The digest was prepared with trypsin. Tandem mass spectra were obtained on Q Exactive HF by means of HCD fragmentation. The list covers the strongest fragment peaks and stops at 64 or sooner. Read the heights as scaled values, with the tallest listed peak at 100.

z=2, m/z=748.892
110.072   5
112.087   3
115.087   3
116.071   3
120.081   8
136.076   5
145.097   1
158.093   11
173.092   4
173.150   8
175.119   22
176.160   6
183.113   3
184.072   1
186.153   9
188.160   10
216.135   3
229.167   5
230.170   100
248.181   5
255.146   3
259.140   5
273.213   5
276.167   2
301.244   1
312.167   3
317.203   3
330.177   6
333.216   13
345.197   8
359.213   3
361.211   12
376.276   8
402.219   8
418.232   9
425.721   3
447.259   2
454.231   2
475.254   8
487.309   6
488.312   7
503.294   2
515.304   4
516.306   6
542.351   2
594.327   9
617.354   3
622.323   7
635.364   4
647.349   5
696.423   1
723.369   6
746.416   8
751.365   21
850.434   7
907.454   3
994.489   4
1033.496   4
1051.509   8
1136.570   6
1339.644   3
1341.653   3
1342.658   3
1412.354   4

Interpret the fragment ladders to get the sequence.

The precursor at m/z 748.892 with charge 2+ has a neutral mass of 1495.769 Da.

Reading from the C-terminal end, the y series starts at water plus a proton (19.018):
y1 175.119: +156.101 = R
y2 276.167: +101.048 = T
y? 503.294: +227.127 = maybe A + R, or L/I + N, or Q + V; order not shown
y? 647.349: +144.055 = maybe G + S; order not shown
y? 746.416: +99.067 = V
y? 1136.570: +390.154 = a gap, left open
Spacing between the final y ion and MH+: 360.21 = M with the terminal +229.16

The b-ion series, read from the N-terminus, with a start of 1.007 (one proton):
b1 361.211: +360.204 = M with the terminal +229.16
b2 418.232: +57.021 = G
b3 475.254: +57.022 = G
b4 622.323: +147.069 = F
b5 751.365: +129.042 = E
b6 850.434: +99.069 = V
b7 907.454: +57.020 = G
b8 994.489: +87.035 = S
b9 1051.509: +57.020 = G

The complement of y 276.167 lies 170.11 from b 1051.509: maybe A + V, or G + L/I; order not shown

Combined: [TMT6plex]-MGGFEVGSG[gap 170.11]TR. These steps give only the mass of each gap.

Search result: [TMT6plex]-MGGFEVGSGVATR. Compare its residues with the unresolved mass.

VA accounts for the 170.11 gap (calc. 170.106).
Calculated mass 1495.766 Da; observed 1495.769 Da.

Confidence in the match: high, 99%
Identified fragments:
112.087	imm R-NH3
120.081	imm F
158.093	y1-NH3
175.119	y1
230.170	intact tag
259.140	y2-NH3
276.167	y2
330.177	y3-NH3
333.216	a1
361.211	b1
418.232	b2
447.259	a3
475.254	b3
503.294	y5
594.327	a4
622.323	b4
647.349	y7
723.369	a5
746.416	y8
751.365	b5
850.434	b6
907.454	b7
994.489	b8
1033.496	b9-H2O
1051.509	b9
1136.570	y12